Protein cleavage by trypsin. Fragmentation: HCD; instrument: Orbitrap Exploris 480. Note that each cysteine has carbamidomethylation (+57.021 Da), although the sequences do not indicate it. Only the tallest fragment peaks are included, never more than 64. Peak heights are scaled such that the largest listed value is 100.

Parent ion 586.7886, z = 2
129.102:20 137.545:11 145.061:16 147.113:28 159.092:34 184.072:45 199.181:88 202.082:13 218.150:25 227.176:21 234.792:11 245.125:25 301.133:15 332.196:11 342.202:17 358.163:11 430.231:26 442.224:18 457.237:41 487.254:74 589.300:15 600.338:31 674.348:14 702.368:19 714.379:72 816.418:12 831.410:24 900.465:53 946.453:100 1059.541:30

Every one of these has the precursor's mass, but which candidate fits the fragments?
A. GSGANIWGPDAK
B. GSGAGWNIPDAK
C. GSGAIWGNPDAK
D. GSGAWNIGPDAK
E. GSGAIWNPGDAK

The peptide is GSGAWNIGPDAK (D). In terms of matched b and y ions, the counts are 7 for A, 6 for B, 6 for C, 9 for D and 6 for E.

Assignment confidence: 99%
Assignments: [(487.254, "y5"), (714.379, "y7"), (900.465, "y8"), (184.072, "b3-18"), (159.092, "Imm-W"), (600.338, "y6"), (147.113, "y1"), (430.231, "y4"), (218.150, "y2"), (129.102, "y1-18"), (442.224, "y8-17^2+"), (145.061, "b2"), (301.133, "int. WN"), (202.082, "b3")]
Probably co-isolated: LLDELEQGQK, charge 2, m/z 586.81; its peaks: b2 227.176, y3 332.196, b3 342.202, y5 589.300, y8 946.453, y9 1059.541